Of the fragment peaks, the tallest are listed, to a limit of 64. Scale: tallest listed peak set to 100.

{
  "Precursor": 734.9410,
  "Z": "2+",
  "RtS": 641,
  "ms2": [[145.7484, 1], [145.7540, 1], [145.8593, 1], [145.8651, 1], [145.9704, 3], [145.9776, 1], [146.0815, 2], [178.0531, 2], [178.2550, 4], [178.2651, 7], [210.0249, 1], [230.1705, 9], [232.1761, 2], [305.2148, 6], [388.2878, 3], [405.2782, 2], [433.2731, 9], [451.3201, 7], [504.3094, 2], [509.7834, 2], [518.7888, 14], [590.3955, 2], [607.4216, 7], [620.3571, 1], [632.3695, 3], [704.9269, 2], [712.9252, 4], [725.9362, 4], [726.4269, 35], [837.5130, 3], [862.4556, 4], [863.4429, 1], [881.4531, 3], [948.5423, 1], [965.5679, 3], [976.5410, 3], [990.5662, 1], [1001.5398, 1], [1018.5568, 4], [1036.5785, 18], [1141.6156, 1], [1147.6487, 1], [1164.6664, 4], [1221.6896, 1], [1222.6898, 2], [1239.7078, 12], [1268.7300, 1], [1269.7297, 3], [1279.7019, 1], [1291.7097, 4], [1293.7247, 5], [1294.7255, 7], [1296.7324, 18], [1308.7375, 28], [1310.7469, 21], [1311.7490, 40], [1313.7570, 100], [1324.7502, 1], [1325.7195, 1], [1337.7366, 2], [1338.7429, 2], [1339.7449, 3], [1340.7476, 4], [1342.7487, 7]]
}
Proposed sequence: [TMTpro]-QAQTERK[TMTpro]
Confidence in the match: highly likely
Runners-up: -
Elemental formula: C50[13C]14H111N15[15N]4O19
Error: +1.3 ppm
Matched intensity: 21%
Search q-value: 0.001
Interpreted peaks: whole tag 305.2148, a1+ 405.2782, b1+ 433.2731, y1+ 451.3201, b2+ 504.3094, b6++ 509.7834, y2-NH3+ 590.3955, y2+ 607.4216, b3+ 632.3695, p-H2O++ 725.9362, p-NH3++ 726.4269, y4+ 837.5130, b5+ 862.4556, y5-NH3+ 948.5423, y5+ 965.5679, a6+ 990.5662, b6-NH3+ 1001.5398, b6+ 1018.5568

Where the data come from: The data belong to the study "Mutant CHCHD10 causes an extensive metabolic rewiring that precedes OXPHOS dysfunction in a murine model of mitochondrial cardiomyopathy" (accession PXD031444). Biological source: Mus musculus. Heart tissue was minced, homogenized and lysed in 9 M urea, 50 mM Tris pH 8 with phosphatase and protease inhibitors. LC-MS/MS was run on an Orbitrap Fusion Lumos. Experimental condition: material: heart. Proteins were cut into peptides with trypsin. MS/MS on Orbitrap Fusion Lumos, fragmentation by HCD.